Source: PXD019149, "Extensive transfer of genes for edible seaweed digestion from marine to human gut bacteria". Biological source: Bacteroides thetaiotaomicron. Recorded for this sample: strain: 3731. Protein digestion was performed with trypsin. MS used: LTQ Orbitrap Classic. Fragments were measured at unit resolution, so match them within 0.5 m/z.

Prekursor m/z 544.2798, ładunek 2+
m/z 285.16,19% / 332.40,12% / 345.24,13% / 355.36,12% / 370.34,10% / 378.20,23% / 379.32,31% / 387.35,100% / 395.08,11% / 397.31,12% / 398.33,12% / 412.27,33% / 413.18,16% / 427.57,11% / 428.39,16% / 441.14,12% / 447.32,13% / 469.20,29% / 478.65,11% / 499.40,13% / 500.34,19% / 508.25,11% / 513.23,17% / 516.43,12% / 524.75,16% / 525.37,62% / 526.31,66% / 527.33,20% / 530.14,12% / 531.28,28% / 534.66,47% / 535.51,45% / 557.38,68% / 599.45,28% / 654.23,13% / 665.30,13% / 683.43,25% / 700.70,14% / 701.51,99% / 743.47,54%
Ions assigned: 345.24 b4, 387.35 y3, 500.34 y4, 513.23 b5-H2O, 531.28 b5, 557.38 y5, 683.43 b7-H2O, 701.51 b7, 743.47 y6
Putative IDs:
1. SSGLWGIPDR - very high
Mods: none
Formula: C48H74N14O15
Monoisotopic mass: 1086.5458 Da
Explained intensity: 39%
Bond coverage: 4 of 9
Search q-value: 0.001
Order not fixed by the main ion series: S1-L4, P8-R10